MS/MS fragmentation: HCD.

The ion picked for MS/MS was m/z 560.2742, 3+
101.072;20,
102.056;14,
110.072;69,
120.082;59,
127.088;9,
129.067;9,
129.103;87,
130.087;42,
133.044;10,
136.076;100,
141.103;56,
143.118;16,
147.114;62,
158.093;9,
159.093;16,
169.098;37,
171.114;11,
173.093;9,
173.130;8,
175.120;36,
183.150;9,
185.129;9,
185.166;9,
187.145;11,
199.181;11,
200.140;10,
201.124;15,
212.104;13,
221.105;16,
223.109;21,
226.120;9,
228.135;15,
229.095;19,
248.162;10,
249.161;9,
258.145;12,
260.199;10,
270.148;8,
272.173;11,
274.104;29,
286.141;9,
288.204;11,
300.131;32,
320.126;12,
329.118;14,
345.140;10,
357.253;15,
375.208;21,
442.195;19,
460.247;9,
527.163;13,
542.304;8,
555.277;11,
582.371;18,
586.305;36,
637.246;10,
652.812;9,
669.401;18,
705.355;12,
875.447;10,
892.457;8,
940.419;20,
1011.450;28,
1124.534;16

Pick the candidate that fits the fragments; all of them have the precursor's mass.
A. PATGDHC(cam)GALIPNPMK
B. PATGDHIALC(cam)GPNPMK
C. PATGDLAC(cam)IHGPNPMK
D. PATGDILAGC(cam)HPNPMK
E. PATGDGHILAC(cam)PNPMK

Result: D, PATGDILAGC(cam)HPNPMK. Matched b and y fragment ions: 7 for A, 7 for B, 9 for C, 11 for D and 7 for E.

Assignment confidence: 0.99
Annotation:
110.072: Imm-H
129.103: y1-H2O
130.087: y1-NH3
133.044: Imm-C(cam)
141.103: a2
147.114: y1
169.098: b2
270.148: b3
274.104: int(TGD)
286.141: int(GDI)
345.140: int(ATGD)
375.208: y3
442.195: b5
555.277: b6
586.305: y5
652.812: b13++
940.419: y8
1011.450: y9
1124.534: y10